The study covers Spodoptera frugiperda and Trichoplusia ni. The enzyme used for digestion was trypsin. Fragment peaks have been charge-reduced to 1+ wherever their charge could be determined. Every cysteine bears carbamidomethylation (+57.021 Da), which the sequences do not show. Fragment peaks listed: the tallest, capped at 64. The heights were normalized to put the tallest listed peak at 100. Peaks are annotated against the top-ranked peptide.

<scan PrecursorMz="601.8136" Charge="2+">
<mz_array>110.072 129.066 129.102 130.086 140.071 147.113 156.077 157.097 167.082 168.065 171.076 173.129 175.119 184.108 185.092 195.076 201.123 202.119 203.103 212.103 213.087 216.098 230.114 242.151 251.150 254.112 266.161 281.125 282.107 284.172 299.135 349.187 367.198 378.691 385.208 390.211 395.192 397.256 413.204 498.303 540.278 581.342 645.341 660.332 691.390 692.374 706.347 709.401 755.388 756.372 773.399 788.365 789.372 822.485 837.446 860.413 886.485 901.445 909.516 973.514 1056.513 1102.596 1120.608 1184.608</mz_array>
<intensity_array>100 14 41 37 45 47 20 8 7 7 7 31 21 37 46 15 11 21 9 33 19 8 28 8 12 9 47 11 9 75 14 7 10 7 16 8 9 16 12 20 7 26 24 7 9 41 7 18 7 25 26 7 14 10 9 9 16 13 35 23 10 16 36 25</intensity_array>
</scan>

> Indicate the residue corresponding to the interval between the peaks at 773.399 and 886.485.
The distance between the peaks is 113.086, which fits the residue mass of leucine or isoleucine (L/I), 113.084.

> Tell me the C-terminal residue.
It is lysine (K).

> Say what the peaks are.
y1 +K: 147.113
y2 +H: 284.172
y3 +L: 397.256
y4 +T: 498.303
y5 +M[Oxidation]: 645.341
y6 +Q: 773.399
y7 +L: 886.485
y8 +S: 973.514
b2 +QT: 230.114
b9: 1056.513
y1-H2O: 129.102
y1-NH3: 130.086
y2-H2O: 266.161
y5-CH4SO: 581.342
y6-CH4SO: 709.401
y6-H2O: 755.388
y6-NH3: 756.372
y6-NH3(2+): 378.691
y7-CH4SO: 822.485
y8-CH4SO: 909.516
b2-H2O: 212.103
b2-NH3: 213.087
b3-H2O: 299.135
b4-NH3: 413.204
b5-H2O: 540.278
b7-H2O: 788.365
b8-H2O: 901.445
a2: 202.119
SL-CO internal: 173.129
SL internal: 201.123
LQ internal: 242.151
LH internal: 251.150
immonium H: 110.072

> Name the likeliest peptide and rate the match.
- QTSLQM[Oxidation]TLHK - 99%

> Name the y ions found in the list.
y1, y2, y3, y4, y5, y6, y7 and y8.

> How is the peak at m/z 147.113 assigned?
The m/z 147.113 peak is y1, meaning the last residue (K), charge 1+.

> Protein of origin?
Glucosidase II subunit alpha (L8B8V1, Spodoptera frugiperda), residues 894 to 903 (other genes whose proteins hold it: 2).